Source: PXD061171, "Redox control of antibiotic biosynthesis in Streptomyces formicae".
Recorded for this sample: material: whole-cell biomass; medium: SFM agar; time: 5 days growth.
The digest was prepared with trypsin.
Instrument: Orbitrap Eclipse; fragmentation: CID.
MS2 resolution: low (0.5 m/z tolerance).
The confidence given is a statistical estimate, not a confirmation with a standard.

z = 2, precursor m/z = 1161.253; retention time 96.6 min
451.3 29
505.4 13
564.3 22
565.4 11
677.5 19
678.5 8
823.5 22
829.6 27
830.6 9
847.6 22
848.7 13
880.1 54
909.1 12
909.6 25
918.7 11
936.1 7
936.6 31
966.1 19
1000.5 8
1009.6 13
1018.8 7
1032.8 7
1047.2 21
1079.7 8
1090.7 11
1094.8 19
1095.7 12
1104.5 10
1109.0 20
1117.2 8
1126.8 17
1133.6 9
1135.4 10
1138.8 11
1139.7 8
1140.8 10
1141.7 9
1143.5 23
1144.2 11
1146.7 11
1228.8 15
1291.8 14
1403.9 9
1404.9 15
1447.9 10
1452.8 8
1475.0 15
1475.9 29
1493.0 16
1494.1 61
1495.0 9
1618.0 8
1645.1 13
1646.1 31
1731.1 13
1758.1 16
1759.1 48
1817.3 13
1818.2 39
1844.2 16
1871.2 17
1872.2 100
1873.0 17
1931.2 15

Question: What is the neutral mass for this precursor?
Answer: The neutral mass is 2320.491 Da, from (m/z − 1.00728) × 2.

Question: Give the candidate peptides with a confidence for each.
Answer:
1. [TMTpro]-SLPARPPAPVLAGLLLK[TMTpro] - secure

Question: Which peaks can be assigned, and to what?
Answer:
ion	m/z
y1	451.3
y2	564.3
y3	677.5
y5	847.6
y6	918.7
y12	1493.0
y15	1817.3
y15^2	909.1
b2	505.4
b8	1094.8
b11	1403.9
b14	1645.1
b15	1758.1
b16	1871.2
b16^2	936.6
y12-NH3	1475.9
y5-H2O or b5	829.6
y2 M+1	565.4
y3 M+1	678.5
y5 M+1	848.7
b8 M+1	1095.7